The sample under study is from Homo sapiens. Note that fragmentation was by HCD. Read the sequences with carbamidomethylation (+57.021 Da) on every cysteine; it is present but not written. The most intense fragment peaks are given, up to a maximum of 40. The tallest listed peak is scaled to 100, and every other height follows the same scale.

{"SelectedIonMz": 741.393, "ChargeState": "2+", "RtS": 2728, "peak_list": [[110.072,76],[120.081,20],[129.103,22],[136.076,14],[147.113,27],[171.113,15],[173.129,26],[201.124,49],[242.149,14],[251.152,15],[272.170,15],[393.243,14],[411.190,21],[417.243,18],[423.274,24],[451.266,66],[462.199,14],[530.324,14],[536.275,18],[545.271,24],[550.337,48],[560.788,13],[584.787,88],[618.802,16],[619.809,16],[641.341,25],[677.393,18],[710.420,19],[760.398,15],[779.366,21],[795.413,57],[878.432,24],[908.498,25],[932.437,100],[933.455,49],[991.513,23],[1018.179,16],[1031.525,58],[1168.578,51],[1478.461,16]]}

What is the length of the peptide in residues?
Length: 13 residues.

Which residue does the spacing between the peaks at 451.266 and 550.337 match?
Spacing 99.071 -> valine (V), residue mass 99.068.

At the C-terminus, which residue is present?
Residue: lysine (K).

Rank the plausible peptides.
SILHVGDHTEFVK
Confidence: very high
Not ruled out: none

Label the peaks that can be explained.
110.072 immonium H | 120.081 immonium F | 129.103 y1-H2O | 147.113 y1 | 173.129 a2 | 201.124 b2 | 251.152 LH internal | 393.243 y3 | 423.274 a4 | 451.266 b4 | 536.275 b10-H2O(2+) | 545.271 b10(2+) | 550.337 b5 | 584.787 y10(2+) | 618.802 b11(2+) | 641.341 y11(2+) | 760.398 y6 | 932.437 y8 | 1031.525 y9 | 1168.578 y10

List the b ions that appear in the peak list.
b2, b4, b5, b10 and b11.

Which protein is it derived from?
Nuclear receptor coactivator 2 (NCOA2, Q15596), residues 161 to 173.

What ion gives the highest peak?
m/z 932.437, ion y8, the last 8 residues (GDHTEFVK), charge 1+.

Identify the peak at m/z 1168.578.
m/z 1168.578 is identified as y10, representing the last 10 residues (HVGDHTEFVK), charge 1+.